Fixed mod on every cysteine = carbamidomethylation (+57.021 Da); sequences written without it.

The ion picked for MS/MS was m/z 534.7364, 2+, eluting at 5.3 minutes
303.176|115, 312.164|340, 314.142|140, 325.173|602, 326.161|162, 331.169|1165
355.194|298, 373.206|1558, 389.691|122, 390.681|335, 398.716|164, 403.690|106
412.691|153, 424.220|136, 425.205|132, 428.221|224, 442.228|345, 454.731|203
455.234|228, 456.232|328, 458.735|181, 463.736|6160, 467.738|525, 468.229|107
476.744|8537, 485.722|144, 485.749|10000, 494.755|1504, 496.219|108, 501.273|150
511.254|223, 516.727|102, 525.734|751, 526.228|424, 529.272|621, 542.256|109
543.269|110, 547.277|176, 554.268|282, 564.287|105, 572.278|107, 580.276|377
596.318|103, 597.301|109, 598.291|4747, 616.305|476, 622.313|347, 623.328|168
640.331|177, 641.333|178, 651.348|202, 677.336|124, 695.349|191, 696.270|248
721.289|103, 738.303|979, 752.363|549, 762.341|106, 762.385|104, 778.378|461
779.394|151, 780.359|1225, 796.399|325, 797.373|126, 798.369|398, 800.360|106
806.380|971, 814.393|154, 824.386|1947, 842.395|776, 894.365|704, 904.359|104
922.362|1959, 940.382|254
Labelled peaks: 303.176 = a3, 314.142 = b3-NH3, 331.169 = b3, 355.194 = y3-H2O, 373.206 = y3, 398.716 = y7-H3PO4++, 412.691 = b8-H3PO4++, 428.221 = b4, 442.228 = y4-H3PO4, 485.749 = parent-H3PO4++, 501.273 = a5, 511.254 = b5-H2O, 525.734 = parent-H2O++, 526.228 = parent-NH3++, 529.272 = b5, 543.269 = y5-H3PO4, 598.291 = b6-H3PO4, 640.331 = y6-H3PO4, 695.349 = b7-H3PO4, 696.270 = b6, 721.289 = y6-NH3, 738.303 = y6, 824.386 = b8-H3PO4, 894.365 = a8, 904.359 = b8-H2O, 922.362 = b8
Peptide candidates:
* SSRPTS(ph)PEK (confidence 99%)
Modifications: phosphorylation on S6; Chemical formula: C40H70N13O19P; Explained intensity: 49%; Backbone bonds with an ion: 5 of 8; From protein: Protein transport protein Sec16A (SEC16A, O15027); Location: 1436-1444; Species: Homo sapiens; Residues the ladder does not order: S1-R3, P7-E8

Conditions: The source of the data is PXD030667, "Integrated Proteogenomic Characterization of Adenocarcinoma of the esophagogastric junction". Sample organism: Homo sapiens. Protease used: trypsin. Data were collected on autoflex.